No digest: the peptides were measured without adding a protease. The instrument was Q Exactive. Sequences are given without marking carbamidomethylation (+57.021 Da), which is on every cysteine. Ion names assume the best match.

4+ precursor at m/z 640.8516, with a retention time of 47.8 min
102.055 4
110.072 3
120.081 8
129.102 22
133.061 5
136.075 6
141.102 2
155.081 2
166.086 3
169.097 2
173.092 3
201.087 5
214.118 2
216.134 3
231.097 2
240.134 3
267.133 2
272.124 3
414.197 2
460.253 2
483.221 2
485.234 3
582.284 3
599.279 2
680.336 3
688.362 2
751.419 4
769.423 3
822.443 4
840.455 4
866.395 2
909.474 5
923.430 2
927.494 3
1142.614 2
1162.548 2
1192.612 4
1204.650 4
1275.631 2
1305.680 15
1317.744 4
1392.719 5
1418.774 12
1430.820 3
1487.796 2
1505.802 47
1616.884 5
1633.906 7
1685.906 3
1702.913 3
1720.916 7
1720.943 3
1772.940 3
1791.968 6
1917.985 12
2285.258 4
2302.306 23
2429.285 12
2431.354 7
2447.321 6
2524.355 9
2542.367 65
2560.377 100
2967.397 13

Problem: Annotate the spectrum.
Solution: 460.253 = y4, 688.362 = y6, 1192.612 = y10, 1305.680 = y11, 1418.774 = y12, 1505.802 = y13, 1633.906 = y14, 1720.943 = y15, 1791.968 = y16, 2302.306 = y21, 2431.354 = y22, 769.423 = b7, 840.455 = b8, 927.494 = b9, 1142.614 = b11, 2429.285 = b22, 1487.796 = y13-H2O, 1616.884 = y14-NH3, 1702.913 = y15-H2O, 2285.258 = y21-NH3, 751.419 = b7-H2O, 822.443 = b8-H2O, 909.474 = b9-H2O, 102.055 = a1, 231.097 = a2, 2560.377 = parent, 136.075 = imm Y

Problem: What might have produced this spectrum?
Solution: EEGARLLASKSLLNRYAVEGRDL
Chance of being right: 99%

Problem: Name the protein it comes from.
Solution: Translocon-associated protein subunit beta (Ssr2, Q9CPW5), residues 18 to 40.

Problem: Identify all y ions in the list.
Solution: y4, y6, y10, y11, y12, y13, y14, y15, y16, y21 and y22.

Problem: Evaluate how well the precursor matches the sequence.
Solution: We calculate m/z 640.8515, so the error is +0.2 ppm.

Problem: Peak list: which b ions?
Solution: b7, b8, b9, b11 and b22.